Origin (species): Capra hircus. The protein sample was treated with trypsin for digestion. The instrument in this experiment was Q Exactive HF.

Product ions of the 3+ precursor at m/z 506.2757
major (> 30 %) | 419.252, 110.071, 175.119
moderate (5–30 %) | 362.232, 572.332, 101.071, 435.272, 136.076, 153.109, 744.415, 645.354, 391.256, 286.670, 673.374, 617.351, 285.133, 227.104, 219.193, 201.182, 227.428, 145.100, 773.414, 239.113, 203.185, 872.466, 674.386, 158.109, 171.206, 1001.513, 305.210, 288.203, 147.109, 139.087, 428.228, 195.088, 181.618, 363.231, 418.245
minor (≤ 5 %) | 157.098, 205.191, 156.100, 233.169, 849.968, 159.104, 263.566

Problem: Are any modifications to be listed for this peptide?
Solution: Yes; an iTRAQ 8-plex tag on the N-terminus.

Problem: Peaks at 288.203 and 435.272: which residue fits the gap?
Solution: A residue mass of 147.068, that of phenylalanine (F), matches the observed gap of 147.069.

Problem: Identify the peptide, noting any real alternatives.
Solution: (+304.21)-GGPEQATHFIR, 99%

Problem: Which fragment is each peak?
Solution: [(175.119, "y1"), (288.203, "y2"), (435.272, "y3"), (572.332, "y4"), (286.670, "y4++"), (673.374, "y5"), (744.415, "y6"), (872.466, "y7"), (1001.513, "y8"), (362.232, "b1"), (419.252, "b2"), (645.354, "b4"), (773.414, "b5"), (418.245, "y3-NH3"), (428.228, "y7-NH3++"), (391.256, "a2"), (227.104, "int(PE)"), (239.113, "int(TH)"), (285.133, "int(HF)"), (101.071, "Imm-Q"), (110.071, "Imm-H")]

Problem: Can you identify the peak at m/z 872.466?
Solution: The identity of the m/z 872.466 peak is y7: the last 7 residues (QATHFIR), charge 1+.

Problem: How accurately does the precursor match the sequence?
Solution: Against the calculated m/z of 506.2773, the error is -3.2 ppm.